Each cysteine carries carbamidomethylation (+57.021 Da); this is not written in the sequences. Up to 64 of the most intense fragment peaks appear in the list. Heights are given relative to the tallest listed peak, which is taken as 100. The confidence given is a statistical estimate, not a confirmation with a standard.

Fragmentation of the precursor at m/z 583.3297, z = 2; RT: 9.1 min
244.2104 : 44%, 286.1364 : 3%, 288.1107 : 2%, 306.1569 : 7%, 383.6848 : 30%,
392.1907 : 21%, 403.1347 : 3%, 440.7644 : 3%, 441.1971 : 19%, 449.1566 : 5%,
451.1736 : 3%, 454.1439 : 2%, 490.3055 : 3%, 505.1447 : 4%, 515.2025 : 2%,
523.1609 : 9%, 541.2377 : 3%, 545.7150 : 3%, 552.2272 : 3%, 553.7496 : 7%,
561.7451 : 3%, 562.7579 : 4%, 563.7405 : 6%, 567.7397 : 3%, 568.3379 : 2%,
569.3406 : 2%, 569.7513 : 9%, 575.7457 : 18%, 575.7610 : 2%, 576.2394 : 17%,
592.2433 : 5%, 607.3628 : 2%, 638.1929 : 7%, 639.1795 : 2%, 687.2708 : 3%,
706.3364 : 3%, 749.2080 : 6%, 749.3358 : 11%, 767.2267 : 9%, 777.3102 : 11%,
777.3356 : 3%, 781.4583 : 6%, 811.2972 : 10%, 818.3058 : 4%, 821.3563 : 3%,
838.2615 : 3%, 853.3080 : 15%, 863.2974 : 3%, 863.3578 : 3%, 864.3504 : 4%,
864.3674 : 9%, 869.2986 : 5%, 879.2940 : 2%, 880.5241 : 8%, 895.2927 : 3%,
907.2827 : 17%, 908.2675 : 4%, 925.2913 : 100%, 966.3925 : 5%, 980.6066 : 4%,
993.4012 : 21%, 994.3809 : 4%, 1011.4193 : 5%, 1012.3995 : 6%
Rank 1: DAVVGRPPQVK (90%)
Monoisotopic mass: 1164.6615 Da | Precursor error: -14.3 ppm | Share of listed intensity explained: 4%
Peak assignments: 286.1364 (b3) | 440.7644 (y8^2+) | 568.3379 (y5) | 781.4583 (y7) | 880.5241 (y8)

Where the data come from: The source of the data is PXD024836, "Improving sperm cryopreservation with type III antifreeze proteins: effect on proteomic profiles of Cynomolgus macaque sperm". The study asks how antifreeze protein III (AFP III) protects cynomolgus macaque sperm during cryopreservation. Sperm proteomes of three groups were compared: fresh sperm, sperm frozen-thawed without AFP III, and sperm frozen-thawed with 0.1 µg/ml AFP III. Sample conditions: organism: Macaca fascicularis; material: sperm. Protease: trypsin. The instrument used was timsTOF Pro.